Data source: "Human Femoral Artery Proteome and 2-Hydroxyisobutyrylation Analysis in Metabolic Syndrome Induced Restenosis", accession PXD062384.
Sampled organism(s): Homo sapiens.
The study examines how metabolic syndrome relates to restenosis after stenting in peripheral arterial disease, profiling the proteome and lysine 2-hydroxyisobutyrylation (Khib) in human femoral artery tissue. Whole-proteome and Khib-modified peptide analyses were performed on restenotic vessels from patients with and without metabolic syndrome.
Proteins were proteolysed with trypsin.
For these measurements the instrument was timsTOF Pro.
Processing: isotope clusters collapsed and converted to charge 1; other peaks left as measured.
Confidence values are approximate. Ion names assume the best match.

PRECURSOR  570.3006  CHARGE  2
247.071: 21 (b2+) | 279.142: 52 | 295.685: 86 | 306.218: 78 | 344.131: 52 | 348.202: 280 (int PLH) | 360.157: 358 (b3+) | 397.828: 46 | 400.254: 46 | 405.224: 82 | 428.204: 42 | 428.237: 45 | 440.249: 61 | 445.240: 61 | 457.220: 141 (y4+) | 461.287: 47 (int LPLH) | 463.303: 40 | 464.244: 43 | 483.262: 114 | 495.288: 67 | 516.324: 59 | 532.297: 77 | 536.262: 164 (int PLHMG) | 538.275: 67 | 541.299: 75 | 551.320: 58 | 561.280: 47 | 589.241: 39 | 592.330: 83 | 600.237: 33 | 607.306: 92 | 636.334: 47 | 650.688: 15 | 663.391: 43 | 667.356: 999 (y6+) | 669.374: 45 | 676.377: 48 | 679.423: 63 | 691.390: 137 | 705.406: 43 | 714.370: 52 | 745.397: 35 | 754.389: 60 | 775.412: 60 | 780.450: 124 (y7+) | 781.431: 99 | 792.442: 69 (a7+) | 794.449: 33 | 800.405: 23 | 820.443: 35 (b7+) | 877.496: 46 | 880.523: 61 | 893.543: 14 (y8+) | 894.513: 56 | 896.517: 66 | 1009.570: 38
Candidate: MDLLPLHMGL (98%)
Mods: none
Elemental formula: C51H86N12O13S2
Monoisotopic mass: 1138.5879 Da
Error: -1.1 ppm
Share of listed intensity explained: 46%
Cleavages seen: 5 of 9
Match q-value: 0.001
Source protein: Protein-glutamine gamma-glutamyltransferase 2 (TGM2, P21980)
Precursor neutral mass: 1138.587 Da
Peptide ends: one end was not made by the enzyme
Order taken from the database: M1-D2, P5-L6, M8-L10